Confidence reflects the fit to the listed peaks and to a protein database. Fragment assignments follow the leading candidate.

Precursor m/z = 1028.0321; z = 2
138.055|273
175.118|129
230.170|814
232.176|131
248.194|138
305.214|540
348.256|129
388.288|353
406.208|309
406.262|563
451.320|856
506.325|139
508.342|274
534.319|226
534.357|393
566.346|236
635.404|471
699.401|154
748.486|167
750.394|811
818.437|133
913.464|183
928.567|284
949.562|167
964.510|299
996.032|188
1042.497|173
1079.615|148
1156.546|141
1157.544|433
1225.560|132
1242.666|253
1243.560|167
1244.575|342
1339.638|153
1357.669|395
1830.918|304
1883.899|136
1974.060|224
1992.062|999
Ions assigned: 451.32 y1+, 750.39 b4+, 406.26 b1+, 305.21 tag ion, 635.40 y3-CH4SO+, 534.36 y2-CH4SO+, 534.32 b2+, 996.03 prec-CH4SO++, 913.46 b5+, 1042.50 b6+, 748.49 y4-CH4SO+, 1243.56 b8+, 949.56 y6-CH4SO+, 699.40 y3+, 1339.64 b9-NH3+, 1156.55 b7+, 506.33 a2+, 1225.56 b8-H2O+
Sequence: (tmtpro)-TQTDYENSLTM(ox)K(tmtpro)
Confidence: 0.99
Modifications: a TMTpro tag on the N-terminus, oxidation on M11 and a TMTpro tag on K12
Elemental formula: C75[13C]14H145N17[15N]4O31S
Error: +0.5 ppm
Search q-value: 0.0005
Protein match: Anoctamin-6 (Ano6, Q6P9J9)
Residues: 543-554
Organism: Mus musculus
Precursor neutral mass: 2054.050 Da
Order not fixed by the main ion series: T3-D4, T10-M11

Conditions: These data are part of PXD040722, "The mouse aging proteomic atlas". The sample was prepared from Mus musculus. The proteins had been digested by trypsin. Instrument: Orbitrap Fusion Lumos.